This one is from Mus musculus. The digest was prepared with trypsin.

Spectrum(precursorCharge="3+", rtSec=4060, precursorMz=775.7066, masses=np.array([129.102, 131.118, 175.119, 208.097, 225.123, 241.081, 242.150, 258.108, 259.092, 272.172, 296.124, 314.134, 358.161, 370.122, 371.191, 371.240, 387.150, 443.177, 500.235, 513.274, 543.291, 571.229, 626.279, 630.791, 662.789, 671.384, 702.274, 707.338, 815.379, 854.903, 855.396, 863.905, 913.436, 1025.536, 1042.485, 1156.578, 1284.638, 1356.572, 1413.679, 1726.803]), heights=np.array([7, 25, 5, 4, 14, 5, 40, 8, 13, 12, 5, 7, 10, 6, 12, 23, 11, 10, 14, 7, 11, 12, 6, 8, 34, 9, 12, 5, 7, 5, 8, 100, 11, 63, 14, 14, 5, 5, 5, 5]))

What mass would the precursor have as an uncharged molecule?
By the relation M = (m/z − 1.00728) × 3, M is 2324.098 Da.

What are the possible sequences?
  LQEEVPSEEQMPQEKGDVPR - 0.99

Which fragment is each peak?
175.119 → y1+
225.123 → b2-NH3+
241.081 → int. EE-H2O
242.150 → b2+
258.108 → int. QE
259.092 → int. EE
272.172 → y2+
296.124 → int. PSE-H2O
314.134 → int. PSE
358.161 → int. EEV
371.191 → b3+
371.240 → y3+
387.150 → int. QEE
443.177 → int. PSEE
500.235 → b4+
513.274 → y9++
543.291 → y5+
671.384 → y6+
702.274 → int. PSEEQM
707.338 → y12++
815.379 → y14++
854.903 → y15-H2O++
855.396 → y15-NH3++
863.905 → y15++
913.436 → y16++
1025.536 → y9+
1042.485 → y18++
1156.578 → y10+
1284.638 → y11+
1413.679 → y12+
1726.803 → y15+

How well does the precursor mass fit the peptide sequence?
Since the calculated m/z is 775.7058, the error works out to +1.1 ppm.

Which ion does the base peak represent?
The peak at m/z 863.905 belongs to y15++, i.e. the last 15 residues (PSEEQMPQEKGDVPR), charge 2+.

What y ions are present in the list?
y1, y2, y3, y5, y6, y9, y10, y11, y12, y14, y15, y16 and y18.